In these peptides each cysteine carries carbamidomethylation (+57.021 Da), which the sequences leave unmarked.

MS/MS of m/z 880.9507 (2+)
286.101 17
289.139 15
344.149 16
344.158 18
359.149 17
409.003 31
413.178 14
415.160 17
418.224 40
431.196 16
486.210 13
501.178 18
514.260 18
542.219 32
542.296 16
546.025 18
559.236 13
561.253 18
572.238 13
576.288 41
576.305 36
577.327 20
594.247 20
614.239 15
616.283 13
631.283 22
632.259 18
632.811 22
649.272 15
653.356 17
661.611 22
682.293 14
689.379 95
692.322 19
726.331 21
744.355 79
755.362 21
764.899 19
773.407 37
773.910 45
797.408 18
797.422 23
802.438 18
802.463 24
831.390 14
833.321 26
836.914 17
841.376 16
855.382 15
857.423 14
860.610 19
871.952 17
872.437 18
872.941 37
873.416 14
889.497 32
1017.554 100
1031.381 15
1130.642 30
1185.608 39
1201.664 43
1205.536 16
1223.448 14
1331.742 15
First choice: SQQSEAIQSIISAVGDK
Probability correct: 99%
PTMs: none | Chemical formula: C73H125N21O29 | Calculated monoisotopic mass: 1759.8952 Da | Mass error: -4.7 ppm | Explained intensity: 50% | Source protein: Family 17 glucosidase (DAPK24_011170, A0AAV5R0K2) | Taxon: Pichia kluyveri
Matched peaks: b3 (344.158), b4-H2O (413.178), y4 (418.224), b4 (431.196), b5-H2O (542.219), y6 (576.305), b6-NH3 (614.239), y7 (689.379), b7-H2O (726.331), b7 (744.355), y15-NH3++ (764.899), y15++ (773.407), y15++ 13C (773.910), y8 (802.463), b8-NH3 (855.382), parent-H2O++ (871.952), parent-NH3++ (872.437), y9 (889.497), y10 (1017.554), y11 (1130.642), b11 (1185.608), y12 (1201.664)

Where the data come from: Species listed for the study: Pichia kudriavzevii and Pichia kluyveri. Experimental condition: material: cells from culture; treatment: mono-culture. Protease used: trypsin. Source instrument: timsTOF Pro.